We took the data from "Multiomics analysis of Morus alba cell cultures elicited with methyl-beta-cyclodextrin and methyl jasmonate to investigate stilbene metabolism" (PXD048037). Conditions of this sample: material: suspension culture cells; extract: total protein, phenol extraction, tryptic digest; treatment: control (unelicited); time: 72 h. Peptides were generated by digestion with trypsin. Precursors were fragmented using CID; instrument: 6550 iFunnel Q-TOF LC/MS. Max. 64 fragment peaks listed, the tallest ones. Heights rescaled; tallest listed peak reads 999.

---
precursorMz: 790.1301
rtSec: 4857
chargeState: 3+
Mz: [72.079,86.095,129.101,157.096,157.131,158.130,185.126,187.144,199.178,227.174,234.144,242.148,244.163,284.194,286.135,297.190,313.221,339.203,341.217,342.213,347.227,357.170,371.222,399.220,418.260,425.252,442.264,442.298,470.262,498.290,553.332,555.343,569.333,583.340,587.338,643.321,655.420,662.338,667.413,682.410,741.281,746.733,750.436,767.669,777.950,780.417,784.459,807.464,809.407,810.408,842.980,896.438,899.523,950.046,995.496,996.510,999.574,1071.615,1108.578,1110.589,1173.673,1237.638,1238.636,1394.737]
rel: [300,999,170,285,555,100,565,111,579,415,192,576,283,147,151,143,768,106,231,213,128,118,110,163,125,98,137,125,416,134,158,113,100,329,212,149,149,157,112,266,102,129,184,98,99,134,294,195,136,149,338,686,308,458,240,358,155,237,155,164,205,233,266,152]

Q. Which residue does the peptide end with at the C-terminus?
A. K (lysine).

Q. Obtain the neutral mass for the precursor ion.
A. 2367.368 Da, calculated as (m/z − 1.00728) × 3.

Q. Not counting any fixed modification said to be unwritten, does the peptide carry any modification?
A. Modifications to report: none.

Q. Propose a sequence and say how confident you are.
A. LLGSVTIANGGVLPNIHQNLLPK
Estimated confidence: almost certain

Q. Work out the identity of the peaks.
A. 72.08 imm. V | 86.10 imm. L/I | 129.10 y1-H2O+ | 199.18 a2+ | 227.17 b2+ | 244.16 y2+ | 284.19 b3+ | 371.22 b4+ | 425.25 y7++ | 553.33 b6-H2O+ | 587.34 y10++ | 750.44 y14++ | 784.46 p-NH3+++ | 807.46 y15++ | 842.98 y16++ | 899.52 y17++ | 950.05 y18++ | 999.57 y19++ | 1071.62 y21++ | 1173.67 y10+
Likely interfering peptide: AIGVELVSFDEALSK [z=2] - 185.13 b2+ | 234.14 y2+ | 242.15 b3+ | 341.22 b4+ | 347.23 y3+ | 470.26 b5+ | 583.34 b6+ | 662.34 y6+ | 682.41 b7+ | 809.41 y7+ | 896.44 y8+ | 995.50 y9+ | 1108.58 y10+